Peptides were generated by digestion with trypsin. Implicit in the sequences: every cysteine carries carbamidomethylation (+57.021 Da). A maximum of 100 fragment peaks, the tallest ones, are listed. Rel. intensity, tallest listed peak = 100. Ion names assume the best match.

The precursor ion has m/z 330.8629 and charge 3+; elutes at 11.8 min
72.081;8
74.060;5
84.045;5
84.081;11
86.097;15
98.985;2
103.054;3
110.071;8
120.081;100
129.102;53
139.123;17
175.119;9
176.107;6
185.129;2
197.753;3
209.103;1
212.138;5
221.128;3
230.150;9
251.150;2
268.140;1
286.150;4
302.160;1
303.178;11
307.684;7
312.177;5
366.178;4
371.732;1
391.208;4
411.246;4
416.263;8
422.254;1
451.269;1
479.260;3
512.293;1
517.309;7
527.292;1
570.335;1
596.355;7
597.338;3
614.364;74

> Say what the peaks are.
74.060 (imm. T), 84.045 (imm. Q-17), 84.081 (imm. K-17), 86.097 (imm. L/I), 120.081 (imm. F), 175.119 (y1), 212.138 (int. TK-18), 221.128 (a2), 230.150 (int. TK), 286.150 (y2-17), 303.178 (y2), 307.684 (y5^2), 371.732 (y6^2), 416.263 (y3), 422.254 (y7^2), 517.309 (y4), 596.355 (y5-18), 597.338 (y5-17), 614.364 (y5)

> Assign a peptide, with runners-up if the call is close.
FTKPTLQR, high